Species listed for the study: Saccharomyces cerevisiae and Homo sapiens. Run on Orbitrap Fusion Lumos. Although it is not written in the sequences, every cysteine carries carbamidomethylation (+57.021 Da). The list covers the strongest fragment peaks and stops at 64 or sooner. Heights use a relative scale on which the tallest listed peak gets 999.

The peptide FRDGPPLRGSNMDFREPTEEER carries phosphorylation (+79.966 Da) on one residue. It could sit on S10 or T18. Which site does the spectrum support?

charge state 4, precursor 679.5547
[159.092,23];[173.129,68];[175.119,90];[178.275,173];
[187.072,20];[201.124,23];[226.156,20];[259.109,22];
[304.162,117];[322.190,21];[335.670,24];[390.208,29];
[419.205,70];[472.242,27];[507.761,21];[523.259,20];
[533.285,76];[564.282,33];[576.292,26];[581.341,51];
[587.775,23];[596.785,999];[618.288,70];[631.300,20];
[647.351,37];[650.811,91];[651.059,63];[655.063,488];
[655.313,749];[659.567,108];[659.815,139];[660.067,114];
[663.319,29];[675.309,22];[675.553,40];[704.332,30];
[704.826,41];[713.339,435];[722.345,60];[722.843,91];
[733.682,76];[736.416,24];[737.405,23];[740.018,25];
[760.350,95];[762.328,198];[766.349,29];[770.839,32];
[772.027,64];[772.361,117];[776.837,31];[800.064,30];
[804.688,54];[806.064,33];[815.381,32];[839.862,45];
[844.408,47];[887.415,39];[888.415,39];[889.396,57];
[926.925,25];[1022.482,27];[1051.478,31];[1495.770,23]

Assigned site S10: FRDGPPLRGS[+79.9663]NMDFREPTEEER. For y9^2 at 596.785, y6 at 760.350 and b13^2 at 762.328, S10 gives a match and placement on T18 gives none.

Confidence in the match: 0.99
Labelled peaks:
y1 175.119
y2 304.162
b6^2 335.670
b3 419.205
b10-H3PO4^2 533.285
y9-H2O^2 587.775
y9^2 596.785
prec-H3PO4^4 655.063
prec-H3PO4^4 iso1 655.313
b13-H3PO4^2 713.339
y6 760.350
b13^2 762.328
y19^3 766.349
y12^2 776.837
b20^3 804.688
y14-H3PO4^2 839.862
y7 889.396